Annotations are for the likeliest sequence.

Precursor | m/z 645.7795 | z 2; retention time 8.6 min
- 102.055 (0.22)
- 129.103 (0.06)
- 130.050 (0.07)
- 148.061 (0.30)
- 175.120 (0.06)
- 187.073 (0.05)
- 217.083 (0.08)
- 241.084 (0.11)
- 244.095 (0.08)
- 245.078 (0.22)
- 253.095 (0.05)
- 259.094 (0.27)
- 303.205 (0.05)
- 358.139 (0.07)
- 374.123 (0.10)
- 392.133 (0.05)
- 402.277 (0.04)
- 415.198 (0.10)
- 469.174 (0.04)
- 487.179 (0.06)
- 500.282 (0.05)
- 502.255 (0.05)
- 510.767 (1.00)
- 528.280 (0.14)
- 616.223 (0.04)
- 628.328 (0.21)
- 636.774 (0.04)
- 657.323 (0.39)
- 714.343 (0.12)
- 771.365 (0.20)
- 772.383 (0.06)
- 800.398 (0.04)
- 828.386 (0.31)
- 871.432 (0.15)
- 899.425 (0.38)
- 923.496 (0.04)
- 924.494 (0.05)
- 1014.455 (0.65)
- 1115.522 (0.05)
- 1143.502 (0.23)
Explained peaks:
y1 148.06
y3 392.13
b3 415.20
b4 528.28
b5 657.32
b6 714.34
b7 771.37
b8 828.39
b9 899.43
b10 1014.46
b11 1143.50
y1-H2O 130.05
y2-H2O 259.09
y3-H2O 374.12
y7-H2O 616.22
a4 500.28
a8 800.40
a9 871.43
precursor-H2O²⁺ 636.77
EG internal 187.07
DE-CO internal 217.08
EGG internal 244.10
DE internal 245.08
Imm-E 102.06
Interpretation: REELEGGGADEE, probability 99%
Chemical formula: C50H79N15O25 | Monoisotopic mass: 1289.5372 Da | Mass error: +5.6 ppm | Bond coverage: 9 of 11 | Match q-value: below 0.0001 | Source protein: Large ribosomal subunit protein uL16 (rplP, A0A8S0W1Z0) | Protein's organism: Acididesulfobacillus acetoxydans | Neutral mass: 1289.544 Da

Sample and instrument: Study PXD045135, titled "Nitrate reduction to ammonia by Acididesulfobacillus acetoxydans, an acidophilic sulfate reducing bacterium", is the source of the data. Taxonomy: Acididesulfobacillus acetoxydans. The sample: strain: DSM 29876; material: cells; medium: anoxic basal medium with glycerol and yeast extract; time: mid-exponential phase; treatment: nitrate as electron acceptor (20 mM nitrate). Digestion was done with trypsin. Instrument used: Orbitrap Exploris 480. Fragmentation used: HCD.